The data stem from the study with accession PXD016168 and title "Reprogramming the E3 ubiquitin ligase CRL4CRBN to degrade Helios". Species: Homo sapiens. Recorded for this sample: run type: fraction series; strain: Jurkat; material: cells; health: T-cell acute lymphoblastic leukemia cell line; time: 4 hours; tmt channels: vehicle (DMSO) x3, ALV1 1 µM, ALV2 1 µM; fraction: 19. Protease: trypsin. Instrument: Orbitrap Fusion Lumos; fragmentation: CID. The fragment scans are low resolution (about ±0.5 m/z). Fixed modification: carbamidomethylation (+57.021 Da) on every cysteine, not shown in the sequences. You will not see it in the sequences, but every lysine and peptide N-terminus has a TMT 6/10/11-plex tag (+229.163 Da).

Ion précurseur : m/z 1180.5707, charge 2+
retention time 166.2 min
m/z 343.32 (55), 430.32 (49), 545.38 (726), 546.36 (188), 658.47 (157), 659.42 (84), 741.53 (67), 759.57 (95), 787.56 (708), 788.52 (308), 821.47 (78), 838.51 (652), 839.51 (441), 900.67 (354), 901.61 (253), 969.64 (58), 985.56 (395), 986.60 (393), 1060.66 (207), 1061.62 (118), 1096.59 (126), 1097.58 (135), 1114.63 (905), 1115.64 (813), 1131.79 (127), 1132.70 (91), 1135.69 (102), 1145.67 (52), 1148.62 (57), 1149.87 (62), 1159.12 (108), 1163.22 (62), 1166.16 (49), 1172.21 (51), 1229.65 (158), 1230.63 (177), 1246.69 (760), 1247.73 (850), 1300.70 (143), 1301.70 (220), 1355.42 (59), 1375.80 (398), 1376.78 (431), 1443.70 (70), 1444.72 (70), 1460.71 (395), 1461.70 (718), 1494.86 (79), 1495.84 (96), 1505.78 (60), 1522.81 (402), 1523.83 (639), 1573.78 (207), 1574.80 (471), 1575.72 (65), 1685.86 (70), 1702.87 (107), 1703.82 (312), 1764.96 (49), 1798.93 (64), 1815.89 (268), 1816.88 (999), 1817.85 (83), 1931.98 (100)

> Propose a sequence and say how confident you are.
ISDLEICADEFPGSSATYR, probability 99%

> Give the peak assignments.
741.53 [y7+]; 838.51 [y8+]; 985.56 [y9+]; 1114.63 [y10+]; 1229.65 [y11+]; 1300.70 [y12+]; 1460.71 [y13+]; 1573.78 [y14+]; 1702.87 [y15+]; 1815.89 [y16+]; 343.32 [b1+]; 430.32 [b2+]; 545.38 [b3+]; 658.47 [b4+]; 787.56 [b5+]; 900.67 [b6+]; 1060.66 [b7+]; 1131.79 [b8+]; 1246.69 [b9+]; 1375.80 [b10+]; 1522.81 [b11+]; 821.47 [y8-NH3+]; 1096.59 [y10-H2O+]; 1097.58 [y10-NH3+]; 1443.70 [y13-NH3+]; 1685.86 [y15-NH3+]; 1798.93 [y16-NH3+]; 1505.78 [b11-NH3+]; 759.57 [a5+]; 1494.86 [a11+]; 546.36 [b3+ isotope]; 659.42 [b4+ isotope]; 788.52 [b5+ isotope]; 839.51 [y8+ isotope]; 901.61 [b6+ isotope]; 1061.62 [b7+ isotope]; 1132.70 [b8+ isotope]; 1376.78 [b10+ isotope]; 1444.72 [y13-NH3+ isotope]

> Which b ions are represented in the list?
b1, b2, b3, b4, b5, b6, b7, b8, b9, b10 and b11.

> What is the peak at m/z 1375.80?
The identity of the m/z 1375.80 peak is b10+: the first 10 residues (ISDLEICADE), charge 1+.

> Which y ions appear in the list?
y7, y8, y9, y10, y11, y12, y13, y14, y15 and y16.